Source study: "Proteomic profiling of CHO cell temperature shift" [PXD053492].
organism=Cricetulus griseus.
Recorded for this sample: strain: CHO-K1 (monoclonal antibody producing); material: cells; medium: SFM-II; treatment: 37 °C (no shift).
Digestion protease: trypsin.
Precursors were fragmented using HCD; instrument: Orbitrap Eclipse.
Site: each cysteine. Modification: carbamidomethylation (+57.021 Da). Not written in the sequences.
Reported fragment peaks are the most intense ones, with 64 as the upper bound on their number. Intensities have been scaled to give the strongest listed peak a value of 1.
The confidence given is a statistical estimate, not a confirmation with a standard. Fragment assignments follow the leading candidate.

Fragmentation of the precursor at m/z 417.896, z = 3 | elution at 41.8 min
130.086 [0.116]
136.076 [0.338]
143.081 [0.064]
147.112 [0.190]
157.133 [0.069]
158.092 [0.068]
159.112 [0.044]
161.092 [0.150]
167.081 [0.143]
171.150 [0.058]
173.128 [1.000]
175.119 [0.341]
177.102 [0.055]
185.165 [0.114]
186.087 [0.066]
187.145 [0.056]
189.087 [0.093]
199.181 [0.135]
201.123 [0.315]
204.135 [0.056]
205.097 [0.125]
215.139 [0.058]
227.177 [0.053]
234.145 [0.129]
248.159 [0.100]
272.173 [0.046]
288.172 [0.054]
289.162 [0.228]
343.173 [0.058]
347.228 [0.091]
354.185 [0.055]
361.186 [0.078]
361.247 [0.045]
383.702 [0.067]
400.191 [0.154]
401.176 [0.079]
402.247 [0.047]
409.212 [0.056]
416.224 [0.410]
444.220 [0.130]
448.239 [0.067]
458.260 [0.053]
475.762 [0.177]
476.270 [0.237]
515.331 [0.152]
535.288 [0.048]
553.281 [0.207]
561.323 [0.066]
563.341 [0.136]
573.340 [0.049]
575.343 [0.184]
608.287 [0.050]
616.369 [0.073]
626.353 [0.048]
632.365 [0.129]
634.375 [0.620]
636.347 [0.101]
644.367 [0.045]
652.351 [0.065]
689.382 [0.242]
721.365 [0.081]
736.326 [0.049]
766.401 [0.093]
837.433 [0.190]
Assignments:
175.119	y1 +R
416.224	y4 +PGS
553.281	y5 +H
652.351	y6 +V
766.401	y7 +N
383.702	y7^2+
837.433	y8 +A
475.762	y9^2+ +I
189.087	b2 +TS
158.092	y1-17
458.260	b9-18^2+
161.092	a2
Shortlist:
- TSIIANVHPGSR 0.99
Monoisotopic mass: 1250.6731 Da; Explained intensity: 22%; Backbone bonds with an ion: 8 of 11; Stretches of unproven order: T1-S2, P9-S11
Likely co-fragmented peptide: RADTYELQVR [z=3] - b3 343.173, y3 402.247, b4 444.220, y4 515.331, y5 644.367, b6 736.326